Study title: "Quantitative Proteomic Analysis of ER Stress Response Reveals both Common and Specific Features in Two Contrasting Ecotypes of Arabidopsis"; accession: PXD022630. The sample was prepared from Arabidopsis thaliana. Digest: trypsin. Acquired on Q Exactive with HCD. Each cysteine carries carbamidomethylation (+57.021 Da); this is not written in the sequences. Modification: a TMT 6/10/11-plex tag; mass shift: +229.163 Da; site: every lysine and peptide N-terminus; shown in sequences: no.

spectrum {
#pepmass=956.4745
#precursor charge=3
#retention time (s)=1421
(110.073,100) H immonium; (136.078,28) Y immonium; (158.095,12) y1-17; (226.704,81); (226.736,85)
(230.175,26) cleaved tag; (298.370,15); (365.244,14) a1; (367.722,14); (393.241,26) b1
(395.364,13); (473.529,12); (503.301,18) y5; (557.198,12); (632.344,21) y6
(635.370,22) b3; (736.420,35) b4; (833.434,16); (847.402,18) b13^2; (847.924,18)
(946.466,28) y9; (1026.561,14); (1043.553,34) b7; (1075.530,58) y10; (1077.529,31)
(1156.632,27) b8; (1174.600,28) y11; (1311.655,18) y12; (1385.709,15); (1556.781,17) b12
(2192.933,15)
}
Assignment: YIETYGSLNNGDHVENAEESLAGR
Estimated confidence: 90%
PTMs: only the fixed ones; Formula: C119[13C]4H188N33[15N]O45; Calculated monoisotopic mass: 2866.3572 Da; Precursor error: +15.5 ppm; Explained intensity: 61%